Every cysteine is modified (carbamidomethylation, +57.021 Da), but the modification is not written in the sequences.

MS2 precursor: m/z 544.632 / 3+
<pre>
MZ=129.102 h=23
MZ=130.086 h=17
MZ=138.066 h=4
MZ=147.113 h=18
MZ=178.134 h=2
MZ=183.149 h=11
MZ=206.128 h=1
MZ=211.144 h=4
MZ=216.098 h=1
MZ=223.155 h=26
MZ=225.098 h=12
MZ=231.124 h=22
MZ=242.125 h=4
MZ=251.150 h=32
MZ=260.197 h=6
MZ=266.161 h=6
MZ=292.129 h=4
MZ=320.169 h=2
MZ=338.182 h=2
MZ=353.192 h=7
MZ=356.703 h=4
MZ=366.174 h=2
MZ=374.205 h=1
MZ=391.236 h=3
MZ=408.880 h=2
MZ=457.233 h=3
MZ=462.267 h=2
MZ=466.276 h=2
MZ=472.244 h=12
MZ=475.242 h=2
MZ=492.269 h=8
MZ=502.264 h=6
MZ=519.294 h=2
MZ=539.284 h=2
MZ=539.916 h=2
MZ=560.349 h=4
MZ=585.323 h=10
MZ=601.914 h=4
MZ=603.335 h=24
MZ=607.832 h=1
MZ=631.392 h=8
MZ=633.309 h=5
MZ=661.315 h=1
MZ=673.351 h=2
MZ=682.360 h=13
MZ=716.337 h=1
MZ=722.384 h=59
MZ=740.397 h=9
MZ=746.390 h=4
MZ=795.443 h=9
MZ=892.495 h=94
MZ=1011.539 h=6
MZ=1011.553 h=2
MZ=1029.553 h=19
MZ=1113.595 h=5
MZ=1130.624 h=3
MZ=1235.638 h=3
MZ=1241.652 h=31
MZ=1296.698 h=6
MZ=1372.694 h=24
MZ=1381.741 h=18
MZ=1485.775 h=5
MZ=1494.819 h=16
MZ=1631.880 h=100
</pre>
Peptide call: HLSHKHPLYQMLK
Conf.: very high
Molecular formula: C75H118N22O17S
Monoisotopic mass: 1630.8766 Da
Neutral mass: 1630.874 Da
Peak identities: 129.102 (y1-H2O), 130.086 (y1-NH3), 147.113 (y1), 183.149 (internal-PL-CO), 211.144 (internal-PL), 223.155 (a2), 225.098 (internal-SH), 251.150 (b2), 260.197 (y2), 266.161 (internal-HK), 292.129 (internal-YQ), 320.169 (b3-H2O), 338.182 (b3), 353.192 (internal-SHK), 374.205 (internal-PLY), 391.236 (y3), 457.233 (b4-H2O), 466.276 (internal-LSHK), 475.242 (b4), 502.264 (y4-NH3), 519.294 (y4), 585.323 (b5-H2O), 603.335 (b5), 633.309 (internal-PLYQM), 682.360 (y5), 722.384 (b6-H2O), 740.397 (b6), 746.390 (internal-PLYQML), 795.443 (y6), 892.495 (y7), 1029.553 (y8), 1113.595 (b9), 1241.652 (b10), 1372.694 (b11), 1381.741 (y11), 1485.775 (b12), 1494.819 (y12), 1631.880 (prec)

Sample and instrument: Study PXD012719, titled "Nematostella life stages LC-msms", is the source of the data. Biological source: Nematostella vectensis. enzyme=trypsin. Acquisition was done on Q Exactive. Charge deconvolution was applied to those fragments whose charge was readable.